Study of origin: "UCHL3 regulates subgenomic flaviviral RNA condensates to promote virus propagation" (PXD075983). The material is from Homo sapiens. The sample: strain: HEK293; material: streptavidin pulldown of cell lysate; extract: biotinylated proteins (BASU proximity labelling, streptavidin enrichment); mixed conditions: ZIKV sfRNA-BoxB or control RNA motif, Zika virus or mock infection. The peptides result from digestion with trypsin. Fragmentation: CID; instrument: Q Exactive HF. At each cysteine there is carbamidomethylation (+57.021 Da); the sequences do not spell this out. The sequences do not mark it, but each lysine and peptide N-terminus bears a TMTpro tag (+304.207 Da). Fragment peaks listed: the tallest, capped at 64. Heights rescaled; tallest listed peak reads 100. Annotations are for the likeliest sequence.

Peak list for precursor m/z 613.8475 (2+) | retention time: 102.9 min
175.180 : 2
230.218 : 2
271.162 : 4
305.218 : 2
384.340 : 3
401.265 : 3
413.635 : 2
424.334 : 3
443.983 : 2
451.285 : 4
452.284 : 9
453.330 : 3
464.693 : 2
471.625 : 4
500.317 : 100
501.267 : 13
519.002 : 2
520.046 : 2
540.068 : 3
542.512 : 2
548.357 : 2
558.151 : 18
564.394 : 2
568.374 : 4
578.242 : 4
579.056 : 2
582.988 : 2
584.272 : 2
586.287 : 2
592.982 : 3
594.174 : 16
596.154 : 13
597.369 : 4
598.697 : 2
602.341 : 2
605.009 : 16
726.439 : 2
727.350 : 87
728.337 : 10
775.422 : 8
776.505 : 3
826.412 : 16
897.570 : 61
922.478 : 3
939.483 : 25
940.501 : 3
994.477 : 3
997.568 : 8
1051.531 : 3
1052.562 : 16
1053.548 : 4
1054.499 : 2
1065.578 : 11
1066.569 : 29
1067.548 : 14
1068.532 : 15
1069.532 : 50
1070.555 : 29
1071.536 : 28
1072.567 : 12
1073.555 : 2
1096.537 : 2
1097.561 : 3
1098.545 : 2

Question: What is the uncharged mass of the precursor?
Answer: Neutral mass = 2 × (m/z − 1.00728) = 1225.680 Da.

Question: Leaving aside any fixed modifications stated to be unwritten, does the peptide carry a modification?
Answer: The answer is no.

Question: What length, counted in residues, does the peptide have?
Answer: 7 amino acid residues.

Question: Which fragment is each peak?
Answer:
- 775.422: y6
- 452.284: b1 +F
- 727.350: b3 +CD
- 826.412: b4 +V
- 939.483: b5 +L
- 1052.562: b6 +L
- 597.369: y5-18
- 305.218: cleaved tag
- 940.501: b5 iso1
- 1053.548: b6 iso1

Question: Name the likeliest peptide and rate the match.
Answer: FCDVLLR [99%]

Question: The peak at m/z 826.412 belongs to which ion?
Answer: Ion: b4. m/z: 826.412. Corresponds to the first 4 residues (FCDV), charge 1+.

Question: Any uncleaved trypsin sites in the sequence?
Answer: None were missed.

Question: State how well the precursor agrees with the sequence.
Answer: Compared with the calculated m/z (613.8480), the error amounts to -0.8 ppm.

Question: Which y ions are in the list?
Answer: y6.